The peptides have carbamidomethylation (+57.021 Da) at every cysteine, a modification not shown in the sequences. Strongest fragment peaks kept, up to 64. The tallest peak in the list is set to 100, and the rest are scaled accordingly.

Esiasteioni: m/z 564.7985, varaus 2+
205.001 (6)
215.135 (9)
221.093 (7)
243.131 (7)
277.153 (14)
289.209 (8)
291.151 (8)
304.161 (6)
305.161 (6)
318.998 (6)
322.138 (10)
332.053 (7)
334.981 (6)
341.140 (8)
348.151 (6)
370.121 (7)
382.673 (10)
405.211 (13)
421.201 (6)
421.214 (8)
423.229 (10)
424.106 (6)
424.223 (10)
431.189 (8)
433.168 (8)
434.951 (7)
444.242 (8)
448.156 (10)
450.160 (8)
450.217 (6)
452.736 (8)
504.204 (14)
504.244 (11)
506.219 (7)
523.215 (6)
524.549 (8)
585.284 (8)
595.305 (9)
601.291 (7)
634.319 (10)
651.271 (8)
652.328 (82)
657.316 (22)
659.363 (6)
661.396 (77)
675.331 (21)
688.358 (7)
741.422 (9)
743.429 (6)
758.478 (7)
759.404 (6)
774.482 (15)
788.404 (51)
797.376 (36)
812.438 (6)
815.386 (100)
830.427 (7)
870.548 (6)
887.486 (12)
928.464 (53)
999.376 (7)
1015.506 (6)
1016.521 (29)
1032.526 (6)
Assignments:
423.229	y3
595.305	y5
652.328	y6
815.386	y7
928.464	y8
1015.506	y9
277.153	y2-NH3
405.211	y3-H2O
634.319	y6-H2O
797.376	y7-H2O
688.358	b7-H2O
322.138	int YGT
348.151	int AEF
Match: LSLYGTAEFK
Confidence: 99%
Mods: none
Calculated monoisotopic mass: 1127.5863 Da
Error: -3.4 ppm
Intensity explained: 39%
Backbone bonds with an ion: 6 of 9
From protein: MISP family member 3 (MISP3, F1N705)
Order not shown by the fragments: T6-A7, E8-K10

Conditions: The sample analysed here came from Bos taurus. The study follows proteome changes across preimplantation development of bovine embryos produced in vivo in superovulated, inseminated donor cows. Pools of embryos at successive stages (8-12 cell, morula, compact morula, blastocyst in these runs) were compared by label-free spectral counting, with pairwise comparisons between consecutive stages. Recorded for this sample: strain: Holstein (donor dams); material: pooled embryos; setting: developed in vivo; time: 8-12 cell stage. The protease here was trypsin. Instrument for these spectra: timsTOF Pro.